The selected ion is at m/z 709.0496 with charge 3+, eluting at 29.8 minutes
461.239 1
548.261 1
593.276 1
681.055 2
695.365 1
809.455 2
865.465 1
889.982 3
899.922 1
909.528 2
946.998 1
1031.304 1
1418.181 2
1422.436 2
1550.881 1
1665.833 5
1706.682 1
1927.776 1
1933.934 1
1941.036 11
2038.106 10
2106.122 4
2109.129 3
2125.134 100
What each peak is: y15 at 1941.036 | y16 at 2038.106 | b4 at 461.239 | b13 at 1665.833 | parent at 2125.134
Potential peptides:
#1 SPYIDKITH(+57.02)YNYLILSK | 0.15
#2 SPYIDK(+57.02)ITHYNYLILSK | 0.15
#3 SPYID(+57.02)KITHYNYLILSK | 0.05
Observed mass: 2124.127 Da

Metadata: The analysed material came from Homo sapiens. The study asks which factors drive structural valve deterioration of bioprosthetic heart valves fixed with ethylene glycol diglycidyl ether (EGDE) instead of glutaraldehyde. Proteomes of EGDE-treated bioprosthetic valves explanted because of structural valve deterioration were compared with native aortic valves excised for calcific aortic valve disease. Protein digestion was performed with trypsin. Instrument | maXis.